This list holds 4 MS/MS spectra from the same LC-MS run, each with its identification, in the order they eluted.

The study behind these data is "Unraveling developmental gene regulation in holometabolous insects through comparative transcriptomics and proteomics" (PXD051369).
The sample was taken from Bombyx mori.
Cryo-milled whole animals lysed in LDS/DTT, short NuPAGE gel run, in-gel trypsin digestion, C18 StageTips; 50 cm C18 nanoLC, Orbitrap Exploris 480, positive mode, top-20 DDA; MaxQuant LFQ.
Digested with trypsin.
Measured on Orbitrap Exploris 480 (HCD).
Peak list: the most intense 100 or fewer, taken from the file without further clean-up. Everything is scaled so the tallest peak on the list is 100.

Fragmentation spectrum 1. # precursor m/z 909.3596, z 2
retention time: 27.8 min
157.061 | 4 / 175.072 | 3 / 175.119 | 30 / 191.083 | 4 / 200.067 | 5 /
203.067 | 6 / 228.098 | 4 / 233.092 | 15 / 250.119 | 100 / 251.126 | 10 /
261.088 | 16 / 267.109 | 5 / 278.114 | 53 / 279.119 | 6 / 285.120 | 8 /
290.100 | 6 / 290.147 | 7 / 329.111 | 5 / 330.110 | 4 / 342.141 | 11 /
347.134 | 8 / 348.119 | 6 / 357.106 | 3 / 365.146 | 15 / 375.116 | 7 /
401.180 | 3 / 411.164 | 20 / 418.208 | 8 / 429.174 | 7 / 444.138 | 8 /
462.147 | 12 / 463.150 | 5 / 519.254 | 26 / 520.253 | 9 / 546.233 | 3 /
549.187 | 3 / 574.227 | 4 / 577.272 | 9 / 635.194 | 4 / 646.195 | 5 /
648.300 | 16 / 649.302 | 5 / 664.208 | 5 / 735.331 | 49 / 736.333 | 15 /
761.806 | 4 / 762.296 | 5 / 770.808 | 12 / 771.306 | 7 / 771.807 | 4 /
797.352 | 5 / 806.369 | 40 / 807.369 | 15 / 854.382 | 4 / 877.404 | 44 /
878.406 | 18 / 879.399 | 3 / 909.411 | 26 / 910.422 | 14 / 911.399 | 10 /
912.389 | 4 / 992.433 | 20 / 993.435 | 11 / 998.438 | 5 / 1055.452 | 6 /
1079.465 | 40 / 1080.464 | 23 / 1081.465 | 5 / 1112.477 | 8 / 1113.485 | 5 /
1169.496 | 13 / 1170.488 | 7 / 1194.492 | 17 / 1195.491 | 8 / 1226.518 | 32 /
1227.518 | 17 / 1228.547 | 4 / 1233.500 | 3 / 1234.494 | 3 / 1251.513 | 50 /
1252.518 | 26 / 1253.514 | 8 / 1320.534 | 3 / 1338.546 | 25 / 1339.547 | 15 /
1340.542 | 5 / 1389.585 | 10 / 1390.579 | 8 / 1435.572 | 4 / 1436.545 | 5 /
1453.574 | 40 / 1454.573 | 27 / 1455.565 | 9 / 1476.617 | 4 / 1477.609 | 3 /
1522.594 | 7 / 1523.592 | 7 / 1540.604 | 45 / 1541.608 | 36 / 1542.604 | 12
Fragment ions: 175.12 y(1) +R, 290.15 y(2) +D, 418.21 y(3) +Q, 519.25 y(4) +T, 648.30 y(5) +E, 735.33 y(6) +S, 806.37 y(7) +A, 877.40 y(8) +A, 992.43 y(9) +D, 1079.47 y(10) +S, 1194.49 y(11) +D, 1251.51 y(12) +G, 1338.55 y(13) +S, 1453.57 y(14) +N(deam), 1540.60 y(15) +S, 770.81 y(15)²⁺, 278.11 b(2) +NY, 365.15 b(3) +S, 401.18 y(3)-NH3, 1233.50 y(12)-H2O, 1234.49 y(12)-NH3, 1320.53 y(13)-H2O, 1435.57 y(14)-H2O, 1436.55 y(14)-NH3, 1522.59 y(15)-H2O, 761.81 y(15)-H2O²⁺, 762.30 y(15)-NH3²⁺, 261.09 b(2)-NH3, 347.13 b(3)-H2O, 348.12 b(3)-NH3, 250.12 a(2), 175.07 int SN(deam)-CO, 203.07 int SN(deam), 290.10 int SN(deam)S, 375.12 int N(deam)SGD, 279.12 b(2) isotope, 520.25 y(4) isotope, 649.30 y(5) isotope, 736.33 y(6) isotope, 771.31 y(15)²⁺ isotope, 771.81 y(15)²⁺ 2nd isotope, 807.37 y(7) isotope, 878.41 y(8) isotope, 993.44 y(9) isotope, 1080.46 y(10) isotope, 1081.47 y(10) 2nd isotope, 1195.49 y(11) isotope, 1252.52 y(12) isotope, 1253.51 y(12) 2nd isotope, 1339.55 y(13) isotope, 1340.54 y(13) 2nd isotope, 1454.57 y(14) isotope, 1455.57 y(14) 2nd isotope, 1523.59 y(15)-H2O isotope, 1541.61 y(15) isotope, 1542.60 y(15) 2nd isotope
What it could be:
- NYSN(deam)SGDSDAASETQDR (confidence 99%)
Error: +3.5 ppm
Protein match: N-acetylneuraminate lyase (A0A8R2R6R7)
Order taken from the database: N1-Y2

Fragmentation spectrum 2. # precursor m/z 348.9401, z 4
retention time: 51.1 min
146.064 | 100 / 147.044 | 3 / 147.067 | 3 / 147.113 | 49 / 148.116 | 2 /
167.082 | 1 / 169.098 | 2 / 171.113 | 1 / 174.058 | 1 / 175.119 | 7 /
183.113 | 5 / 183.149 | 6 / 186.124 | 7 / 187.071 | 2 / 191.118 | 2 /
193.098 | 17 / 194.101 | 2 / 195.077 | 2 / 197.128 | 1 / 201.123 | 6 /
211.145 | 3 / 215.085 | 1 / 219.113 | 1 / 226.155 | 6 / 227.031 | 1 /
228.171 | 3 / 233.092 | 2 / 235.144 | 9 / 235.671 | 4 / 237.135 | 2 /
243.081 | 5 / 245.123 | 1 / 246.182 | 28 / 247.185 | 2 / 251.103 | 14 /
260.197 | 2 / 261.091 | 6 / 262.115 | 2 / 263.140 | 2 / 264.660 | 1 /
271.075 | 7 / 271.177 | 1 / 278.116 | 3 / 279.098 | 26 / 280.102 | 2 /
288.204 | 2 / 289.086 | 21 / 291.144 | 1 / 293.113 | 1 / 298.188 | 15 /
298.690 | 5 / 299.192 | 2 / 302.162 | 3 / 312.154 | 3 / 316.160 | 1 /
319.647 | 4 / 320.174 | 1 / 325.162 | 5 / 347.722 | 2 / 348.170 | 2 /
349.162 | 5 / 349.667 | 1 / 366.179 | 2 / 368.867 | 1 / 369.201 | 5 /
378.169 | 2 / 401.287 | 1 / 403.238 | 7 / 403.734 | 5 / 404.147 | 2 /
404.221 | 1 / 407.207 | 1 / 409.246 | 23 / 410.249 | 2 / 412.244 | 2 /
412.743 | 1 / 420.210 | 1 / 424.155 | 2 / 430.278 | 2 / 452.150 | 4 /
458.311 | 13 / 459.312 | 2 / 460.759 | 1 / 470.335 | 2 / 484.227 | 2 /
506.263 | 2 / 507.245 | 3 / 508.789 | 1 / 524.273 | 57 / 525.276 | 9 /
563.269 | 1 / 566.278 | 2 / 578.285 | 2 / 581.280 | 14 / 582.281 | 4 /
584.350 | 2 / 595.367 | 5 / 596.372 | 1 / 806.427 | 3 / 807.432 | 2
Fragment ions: 175.12 y(1) +R, 369.20 y(3) +GH, 484.23 y(4) +N(deam), 581.28 y(5) +P, 291.14 y(5)²⁺, 806.43 y(7) +PK, 508.79 y(9)²⁺ +PL, 278.12 b(2) +YN, 261.09 b(2)-NH3, 582.28 y(5) isotope, 807.43 y(7) isotope
What it could be:
- YNVPLPKPN(deam)GHR (confidence 90%)
Error: +0.2 ppm
Protein match: Uncharacterized protein (A0A8R2C4T9)
Order taken from the database: Y1-N2, P4-L5, P6-K7, G10-H11

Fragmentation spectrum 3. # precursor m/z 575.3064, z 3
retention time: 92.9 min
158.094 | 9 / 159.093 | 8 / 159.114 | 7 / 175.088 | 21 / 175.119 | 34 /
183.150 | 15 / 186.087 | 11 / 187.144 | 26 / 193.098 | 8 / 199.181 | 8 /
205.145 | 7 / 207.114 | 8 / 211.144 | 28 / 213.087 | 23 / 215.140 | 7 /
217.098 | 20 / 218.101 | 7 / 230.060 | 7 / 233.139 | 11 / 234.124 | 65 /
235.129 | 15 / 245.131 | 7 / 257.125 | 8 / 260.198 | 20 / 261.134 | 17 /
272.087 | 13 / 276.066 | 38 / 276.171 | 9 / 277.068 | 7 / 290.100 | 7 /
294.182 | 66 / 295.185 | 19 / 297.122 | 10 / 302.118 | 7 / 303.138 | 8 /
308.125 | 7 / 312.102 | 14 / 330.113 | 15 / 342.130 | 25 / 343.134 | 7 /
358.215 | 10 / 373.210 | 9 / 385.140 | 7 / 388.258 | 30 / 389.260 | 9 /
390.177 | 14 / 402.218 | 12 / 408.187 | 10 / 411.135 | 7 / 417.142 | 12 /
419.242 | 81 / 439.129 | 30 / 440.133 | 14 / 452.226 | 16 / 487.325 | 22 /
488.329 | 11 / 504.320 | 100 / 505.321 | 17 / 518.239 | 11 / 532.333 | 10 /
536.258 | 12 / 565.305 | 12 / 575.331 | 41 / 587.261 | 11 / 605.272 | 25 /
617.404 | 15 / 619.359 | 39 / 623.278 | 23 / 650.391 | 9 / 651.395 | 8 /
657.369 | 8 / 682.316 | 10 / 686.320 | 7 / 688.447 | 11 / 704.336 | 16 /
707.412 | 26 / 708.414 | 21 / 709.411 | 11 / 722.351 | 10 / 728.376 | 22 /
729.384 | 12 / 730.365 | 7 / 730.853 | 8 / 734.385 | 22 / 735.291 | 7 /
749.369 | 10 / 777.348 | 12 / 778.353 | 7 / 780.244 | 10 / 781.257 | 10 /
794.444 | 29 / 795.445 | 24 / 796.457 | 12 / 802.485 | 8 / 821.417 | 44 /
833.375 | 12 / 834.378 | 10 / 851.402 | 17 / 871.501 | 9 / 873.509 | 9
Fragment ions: 294.18 y(2) +FK, 504.32 y(4) +PL, 617.40 y(5) +I, 688.45 y(6) +A, 802.49 y(7) +N, 873.51 y(8) +A, 408.19 b(3) +(ac)-VHE, 536.26 b(4) +Q, 623.28 b(5) +S, 722.35 b(6) +V, 851.40 b(7) +E, 276.17 y(2)-H2O, 261.13 b(2)-H2O, 390.18 b(3)-H2O, 518.24 b(4)-H2O, 605.27 b(5)-H2O, 303.14 b(5)-H2O²⁺, 704.34 b(6)-H2O, 833.38 b(7)-H2O, 257.13 int ANA, 358.22 int PLF, 295.19 y(2) isotope, 505.32 y(4) isotope, 834.38 b(7)-H2O isotope
What it could be:
- (ac)-VHEQSVEANAIPLFK (confidence 85%)
Error: +1.9 ppm
Protein match: Uncharacterized protein (A0A8R1WF36)
Order taken from the database: V1-E3, P12-L13, F14-K15

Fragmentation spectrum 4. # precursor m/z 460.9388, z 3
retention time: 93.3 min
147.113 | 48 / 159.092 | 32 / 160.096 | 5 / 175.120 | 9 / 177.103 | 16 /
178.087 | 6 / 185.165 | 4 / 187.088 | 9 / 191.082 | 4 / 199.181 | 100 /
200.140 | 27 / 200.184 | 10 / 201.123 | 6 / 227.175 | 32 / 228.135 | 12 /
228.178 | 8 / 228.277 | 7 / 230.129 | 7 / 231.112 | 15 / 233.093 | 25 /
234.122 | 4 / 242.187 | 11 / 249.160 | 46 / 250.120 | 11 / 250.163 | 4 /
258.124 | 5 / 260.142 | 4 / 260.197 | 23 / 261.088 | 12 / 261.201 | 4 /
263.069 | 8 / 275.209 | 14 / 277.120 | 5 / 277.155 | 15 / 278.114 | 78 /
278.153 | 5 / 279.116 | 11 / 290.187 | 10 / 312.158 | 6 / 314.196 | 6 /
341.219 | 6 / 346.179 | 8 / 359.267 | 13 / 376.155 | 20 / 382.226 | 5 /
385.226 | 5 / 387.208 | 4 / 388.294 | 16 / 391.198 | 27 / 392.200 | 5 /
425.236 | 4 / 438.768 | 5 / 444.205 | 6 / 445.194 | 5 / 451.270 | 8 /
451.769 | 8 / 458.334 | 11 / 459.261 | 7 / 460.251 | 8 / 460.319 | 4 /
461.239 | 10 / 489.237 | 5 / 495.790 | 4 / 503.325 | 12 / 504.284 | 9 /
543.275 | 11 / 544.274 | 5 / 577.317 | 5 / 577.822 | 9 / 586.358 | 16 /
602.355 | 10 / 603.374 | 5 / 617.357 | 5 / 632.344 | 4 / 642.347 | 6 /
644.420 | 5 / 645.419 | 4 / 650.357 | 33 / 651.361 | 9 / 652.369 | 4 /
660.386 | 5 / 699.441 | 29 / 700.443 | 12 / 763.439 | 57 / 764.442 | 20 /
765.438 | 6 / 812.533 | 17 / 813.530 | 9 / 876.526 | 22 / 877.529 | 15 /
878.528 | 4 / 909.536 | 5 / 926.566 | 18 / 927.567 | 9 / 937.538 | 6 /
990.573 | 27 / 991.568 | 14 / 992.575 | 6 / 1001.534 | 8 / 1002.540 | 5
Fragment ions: 147.11 y(1) +K, 275.21 y(2) +K, 388.29 y(3) +L, 503.33 y(4) +D, 650.36 y(5) +M(ox), 763.44 y(6) +L, 382.23 y(6)²⁺, 876.53 y(7) +I, 438.77 y(7)²⁺, 990.57 y(8) +N, 495.79 y(8)²⁺, 577.32 y(9)²⁺ +Y, 227.18 b(2) +IL, 504.28 b(4) +YN, 617.36 b(5) +I, 586.36 y(5)-CH4SO, 632.34 y(5)-H2O, 699.44 y(6)-CH4SO, 812.53 y(7)-CH4SO, 926.57 y(8)-CH4SO, 199.18 a(2), 341.22 int NIL, 376.16 int LM(ox)D, 391.20 int LYN, 489.24 int ILM(ox)D, 200.18 a(2) isotope, 228.18 b(2) isotope, 392.20 int LYN isotope, 577.82 y(9)²⁺ isotope, 651.36 y(5) isotope, 652.37 y(5) 2nd isotope, 700.44 y(6)-CH4SO isotope, 764.44 y(6) isotope, 813.53 y(7)-CH4SO isotope, 877.53 y(7) isotope, 878.53 y(7) 2nd isotope, 927.57 y(8)-CH4SO isotope, 991.57 y(8) isotope, 992.58 y(8) 2nd isotope
What it could be:
- ILYNILM(ox)DLKK selected as M+1 (confidence 99%)
Protein match: DICER-2 (Dicer-2, D7UT11)
Order taken from the database: none